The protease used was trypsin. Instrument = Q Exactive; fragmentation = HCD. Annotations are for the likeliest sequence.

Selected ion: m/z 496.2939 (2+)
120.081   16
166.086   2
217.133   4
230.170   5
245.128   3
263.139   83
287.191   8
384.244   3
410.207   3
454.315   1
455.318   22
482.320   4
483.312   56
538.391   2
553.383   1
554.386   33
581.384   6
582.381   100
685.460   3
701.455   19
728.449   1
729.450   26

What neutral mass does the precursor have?
It comes to 990.573 Da, via (m/z − 1.00728) × 2.

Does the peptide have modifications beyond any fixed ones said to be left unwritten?
Yes, report a TMT 6/10/11-plex tag on the N-terminus.

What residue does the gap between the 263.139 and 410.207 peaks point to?
Observed 147.068, residue mass 147.068, matched to phenylalanine (F).

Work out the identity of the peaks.
y1 +F (166.09), y2 +P (263.14), y3 +F (410.21), b1 +(tmt)-G (287.19), b2 +P (384.24), b3 +V (483.31), b4 +V (582.38), b5 +F (729.45), y2-H2O (245.13), a3 (455.32), a4 (554.39), a5 (701.46), imm. F (120.08), intact tag (230.17)

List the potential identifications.
1. (tmt)-GPVVFPF 0.99

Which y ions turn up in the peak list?
y1, y2 and y3.

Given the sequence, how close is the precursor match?
The deviation from the calculated m/z of 496.2943 is -0.9 ppm.

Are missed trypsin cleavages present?
None present.